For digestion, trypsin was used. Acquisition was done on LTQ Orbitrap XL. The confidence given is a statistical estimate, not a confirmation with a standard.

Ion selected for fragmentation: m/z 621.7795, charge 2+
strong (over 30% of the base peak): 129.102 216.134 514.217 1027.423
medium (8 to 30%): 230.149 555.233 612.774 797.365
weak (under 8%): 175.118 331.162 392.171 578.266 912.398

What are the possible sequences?
1) SKN(deam)DNKYGC(cam)R (prob. 0.99)

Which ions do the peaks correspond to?
175.118 = y1 | 392.171 = y3 | 555.233 = y4 | 797.365 = y6 | 912.398 = y7 | 1027.423 = y8 | 514.217 = y8(2+) | 578.266 = y9(2+) | 216.134 = b2 | 331.162 = b3 | 612.774 = precursor-H2O(2+)

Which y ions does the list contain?
y1, y3, y4, y6, y7, y8 and y9.

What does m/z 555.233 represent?
The annotation at m/z 555.233 is y4, which stands for the last 4 residues (YGCR), charge 1+.

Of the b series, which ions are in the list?
b2 and b3.

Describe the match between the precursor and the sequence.
Calculated m/z 621.7802 implies an error of -1.2 ppm.